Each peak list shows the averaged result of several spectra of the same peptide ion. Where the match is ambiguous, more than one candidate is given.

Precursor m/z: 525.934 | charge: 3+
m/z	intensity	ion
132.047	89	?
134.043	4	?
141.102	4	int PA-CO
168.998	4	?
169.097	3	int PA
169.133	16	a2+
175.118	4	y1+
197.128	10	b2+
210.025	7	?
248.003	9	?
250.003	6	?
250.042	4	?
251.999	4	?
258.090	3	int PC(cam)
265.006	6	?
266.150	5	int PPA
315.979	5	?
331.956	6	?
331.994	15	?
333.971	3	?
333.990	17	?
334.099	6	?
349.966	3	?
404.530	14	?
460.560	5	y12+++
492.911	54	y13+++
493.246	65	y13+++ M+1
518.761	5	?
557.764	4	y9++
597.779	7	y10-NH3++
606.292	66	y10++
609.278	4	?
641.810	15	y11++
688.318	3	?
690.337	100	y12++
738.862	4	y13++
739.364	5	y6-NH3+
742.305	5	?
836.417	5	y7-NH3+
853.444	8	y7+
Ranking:
  VPPAPC(cam)TPC(cam)APRPR	99%
PTMs: carbamidomethylation on C6 and carbamidomethylation on C9 | Formula: C67H110N22O18S2 | Share of listed intensity explained: 64% | Cleavages seen: 7 of 13 | Protein match: Keratin, type I cuticular Ha1 (KRT31, Q15323) | Protein positions: 394-407 | Order taken from the database: C6-T7, P8-P13

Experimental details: Species: Homo sapiens. Dissociation method: HCD.